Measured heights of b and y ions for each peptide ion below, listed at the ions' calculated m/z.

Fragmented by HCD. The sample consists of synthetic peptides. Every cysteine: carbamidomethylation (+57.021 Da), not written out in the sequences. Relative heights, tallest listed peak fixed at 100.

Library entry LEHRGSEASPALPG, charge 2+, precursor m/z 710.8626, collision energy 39
173.0921 100 y2
243.1339 2 b2
286.1761 4 y3
380.1928 3 b3
405.1987 5 b7++
440.7172 8 b8++
484.2332 17 b9++
532.7596 11 b10++
536.2939 4 b4
568.2782 4 b11++
593.3154 1 b5
680.3475 2 b6
809.3900 10 b7
880.4272 6 b8
967.4592 16 b9
1064.5120 2 b10
1135.5491 16 b11
1248.6332 5 b12

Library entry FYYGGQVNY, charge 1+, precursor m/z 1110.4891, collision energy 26
182.0812 1 y1
296.1241 16 y2
311.1390 30 b2
395.1925 14 y3
474.2024 22 b3
523.2511 14 y4
531.2238 13 b4
580.2725 8 y5
588.2453 15 b5
637.2940 21 y6
716.3038 89 b6
800.3574 52 y7
815.3723 100 b7
929.4152 28 b8
963.4207 4 y8

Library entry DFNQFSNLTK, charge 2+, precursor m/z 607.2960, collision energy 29
147.1128 34 y1
248.1605 27 y2
263.1026 33 b2
361.2445 8 y3
377.1456 15 b3
475.2875 13 y4
476.2484 2 y8++
505.2041 10 b4
562.3195 64 y5
652.2725 3 b5
709.3879 100 y6
837.4465 35 y7
951.4894 54 y8
966.4316 2 b8

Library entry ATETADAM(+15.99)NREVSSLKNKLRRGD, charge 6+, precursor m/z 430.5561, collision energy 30
134.0448 11 y1
173.0921 22 b2
302.1347 6 b3
347.1674 2 y3
367.2280 5 y9+++
372.7274 2 y6++
396.2387 6 y10+++
403.1823 28 b4
425.2494 20 y11+++
429.7488 10 y7++
458.2722 4 y12+++
493.7963 35 y8++
550.3384 21 y9++
553.3201 10 y14+++
591.3344 43 y15+++
593.8544 49 y10++
637.3704 100 y11++
640.3462 38 y16+++
664.0252 12 y17+++
686.9046 13 y12++
702.3675 10 y18+++
751.4259 5 y13++

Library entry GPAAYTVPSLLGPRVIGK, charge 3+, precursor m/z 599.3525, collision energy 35
147.1128 23 y1
155.0815 58 b2
159.1128 5 y3++
204.1343 12 y2
226.1186 61 b3
297.1557 24 b4
317.2183 4 y3
363.7347 2 y7++
420.2767 2 y8++
460.2191 6 b5
476.8188 3 y9++
520.3348 3 y10++
568.8611 100 y11++
618.3953 14 y12++
668.9192 7 y13++
669.4406 12 y6
726.4621 28 y7
750.4509 8 y14++
821.4880 6 y16++
839.5461 17 y8
844.4199 5 b9
952.6302 4 y9
1039.6622 7 y10
1136.7150 56 y11
1235.7834 3 y12
1336.8311 3 y13

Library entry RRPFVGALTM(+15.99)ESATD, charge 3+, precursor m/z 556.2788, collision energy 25
134.0448 10 y1
235.0925 47 y2
306.1296 3 y3
392.7325 1 b7++
393.1616 1 y4
449.2745 3 b8++
499.7983 8 b9++
573.3160 14 b10++
637.8373 26 b11++
681.3533 28 b12++
716.8719 100 b13++
767.3958 16 b14++

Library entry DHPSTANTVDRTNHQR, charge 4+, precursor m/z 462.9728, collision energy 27
175.1190 5 y1
220.6219 4 y3++
253.0931 100 b2
271.1476 5 y6+++
303.1775 5 y2
305.1350 2 b6++
342.5127 5 y8+++
350.1459 3 b3
362.1565 4 b7++
376.1953 15 y9+++
406.2177 18 y6++
412.6803 5 b8++
414.2096 6 y10+++
437.1779 4 b4
440.2365 3 y3
463.7312 95 y7++
513.2654 92 y8++
532.9327 74 y14+++
538.2256 22 b5
563.7892 95 y9++
609.2627 23 b6
620.8107 81 y10++
648.3024 3 b12++
656.3293 10 y11++
706.8531 22 y12++
723.3057 23 b7
750.3691 38 y13++
824.3533 7 b8

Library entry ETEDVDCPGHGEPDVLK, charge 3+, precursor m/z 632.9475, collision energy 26
147.1128 6 y1
231.0975 6 b2
260.1969 4 y2
286.1761 1 y5++
359.2653 4 y3
447.7376 3 y8++
475.1671 2 b4
476.2484 2 y9++
524.7747 35 y10++
571.3450 7 y5
604.7900 35 y11++
662.3035 100 y12++
711.8377 34 y13++
757.4091 7 y7
769.3512 50 y14++
833.8725 29 y15++
884.3964 5 y16++
894.4680 3 y8
951.4894 2 y9
1048.5422 7 y10